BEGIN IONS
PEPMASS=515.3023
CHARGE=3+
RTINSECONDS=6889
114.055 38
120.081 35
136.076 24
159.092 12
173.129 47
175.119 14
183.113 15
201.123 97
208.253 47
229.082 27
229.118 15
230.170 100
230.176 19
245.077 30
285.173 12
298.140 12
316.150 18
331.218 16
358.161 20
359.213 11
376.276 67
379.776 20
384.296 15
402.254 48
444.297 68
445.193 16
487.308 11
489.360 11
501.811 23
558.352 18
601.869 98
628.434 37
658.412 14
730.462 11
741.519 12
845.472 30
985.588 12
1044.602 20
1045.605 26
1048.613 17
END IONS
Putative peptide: [+42.0106]-ADISLDELIRK[+229.1629]
Probability correct: 95%
Monoisotopic mass: 1542.8820 Da; Mass error: +2.0 ppm; Share of listed intensity explained: 51%; Source protein: Polymerase delta-interacting protein 3 (POLDIP3, Q9BY77); Protein's organism: Homo sapiens
Fragment annotation: 114.055 b1, 229.082 b2, 230.170 cleaved tag, 298.140 internal DIS-H2O, 316.150 internal DIS, 358.161 internal LDE, 376.276 y1, 379.776 y4++, 444.297 y5++, 445.193 internal SLDE, 501.811 y6++, 558.352 y7++, 601.869 y8++, 628.434 y3-NH3, 658.412 y9++, 741.519 y4-NH3, 985.588 y6-NH3

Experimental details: The sample is from Homo sapiens. Recorded for this sample: run type: fraction series; material: cells; fraction: 3. The digestion used trypsin. Data were collected with HCD fragmentation on Q Exactive HF.